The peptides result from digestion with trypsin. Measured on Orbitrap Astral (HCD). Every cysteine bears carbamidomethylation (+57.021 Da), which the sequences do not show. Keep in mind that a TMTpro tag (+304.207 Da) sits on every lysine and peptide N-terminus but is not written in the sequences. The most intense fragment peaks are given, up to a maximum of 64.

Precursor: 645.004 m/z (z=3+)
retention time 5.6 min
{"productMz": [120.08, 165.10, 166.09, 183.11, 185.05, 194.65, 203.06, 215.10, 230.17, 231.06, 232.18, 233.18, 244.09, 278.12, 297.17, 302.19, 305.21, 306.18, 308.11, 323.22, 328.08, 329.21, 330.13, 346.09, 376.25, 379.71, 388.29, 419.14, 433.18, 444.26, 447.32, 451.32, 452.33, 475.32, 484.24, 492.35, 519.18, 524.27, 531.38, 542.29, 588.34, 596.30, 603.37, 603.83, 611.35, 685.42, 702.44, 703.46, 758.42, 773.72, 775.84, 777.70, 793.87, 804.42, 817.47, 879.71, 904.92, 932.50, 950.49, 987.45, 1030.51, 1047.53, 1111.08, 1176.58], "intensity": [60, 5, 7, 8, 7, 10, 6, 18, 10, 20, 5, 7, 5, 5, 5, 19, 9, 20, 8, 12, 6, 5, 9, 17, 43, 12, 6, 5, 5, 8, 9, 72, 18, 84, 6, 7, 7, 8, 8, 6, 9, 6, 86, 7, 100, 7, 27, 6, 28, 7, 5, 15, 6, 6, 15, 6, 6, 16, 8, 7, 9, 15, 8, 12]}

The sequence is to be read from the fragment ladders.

Neutral mass 1931.990 Da (precursor m/z 645.004, 3+).

The y-ion series, read from the C-terminus, with a start of 19.018 (water plus a proton):
y1 451.32: +432.30 = K(+304.21)
y2 611.35: +160.03 = C(+57.02)
y3 758.42: +147.07 = F
Final y -> MH+: 1174.58 = residues not identified by this step

b ladder as read from the N-terminus, with a proton (1.007) as the base:
b1 376.25: +375.24 = A with the terminal +304.21
b2 475.32: +99.07 = V
b3 603.37: +128.05 = Q
b4 702.44: +99.07 = V
b5 817.47: +115.03 = D
b6 932.50: +115.03 = D
b7 1047.53: +115.03 = D

From b 1047.53, y 758.42 and the neutral mass: 128.05 = Q

Record: peptide AVQVDDDQFCK, matched; mass 1931.991 Da, calculated.

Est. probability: 99%
Assigned peaks: [(451.32, "y1"), (611.35, "y2"), (306.18, "y2++"), (758.42, "y3"), (379.71, "y3++"), (376.25, "b1"), (475.32, "b2"), (603.37, "b3"), (702.44, "b4"), (817.47, "b5"), (932.50, "b6"), (1047.53, "b7"), (685.42, "b4-NH3"), (1030.51, "b7-NH3"), (447.32, "a2"), (203.06, "internal-DD-CO"), (215.10, "internal-VD"), (231.06, "internal-DD"), (244.09, "internal-DQ"), (308.11, "internal-FC"), (346.09, "internal-DDD"), (120.08, "F immonium"), (305.21, "tag ion")]